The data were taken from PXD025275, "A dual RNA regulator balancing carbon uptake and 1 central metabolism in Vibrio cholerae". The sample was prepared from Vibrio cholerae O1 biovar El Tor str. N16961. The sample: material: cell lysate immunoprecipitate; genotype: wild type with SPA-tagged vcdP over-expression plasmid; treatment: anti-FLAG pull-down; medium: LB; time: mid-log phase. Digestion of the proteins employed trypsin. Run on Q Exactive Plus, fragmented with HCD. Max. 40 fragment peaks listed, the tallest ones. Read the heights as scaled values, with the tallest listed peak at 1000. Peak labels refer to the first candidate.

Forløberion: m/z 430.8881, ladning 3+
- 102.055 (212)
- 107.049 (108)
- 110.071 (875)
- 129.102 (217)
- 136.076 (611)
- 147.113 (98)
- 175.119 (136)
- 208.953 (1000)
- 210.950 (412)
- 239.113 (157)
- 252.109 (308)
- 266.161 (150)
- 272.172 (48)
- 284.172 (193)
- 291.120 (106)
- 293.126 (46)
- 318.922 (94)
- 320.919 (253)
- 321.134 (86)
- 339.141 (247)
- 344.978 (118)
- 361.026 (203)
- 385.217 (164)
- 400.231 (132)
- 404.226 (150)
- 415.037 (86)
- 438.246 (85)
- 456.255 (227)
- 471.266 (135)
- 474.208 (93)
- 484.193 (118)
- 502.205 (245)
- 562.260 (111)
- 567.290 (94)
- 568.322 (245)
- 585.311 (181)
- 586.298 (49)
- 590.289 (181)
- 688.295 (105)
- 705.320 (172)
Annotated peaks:
ion	m/z
H immonium	110.071
y5	568.322
E immonium	102.055
b2	266.161
y1	175.119
y4	471.266
y3	400.231
y2	272.172
Putative peptide: HKVEDNPAQPR - 0.99
Chemical formula: C54H87N19O18; Cleavages seen: 6 of 10; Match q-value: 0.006; Source protein: DNA-binding response regulator (VC_A0532, Q9KM56); Protein's organism: Vibrio cholerae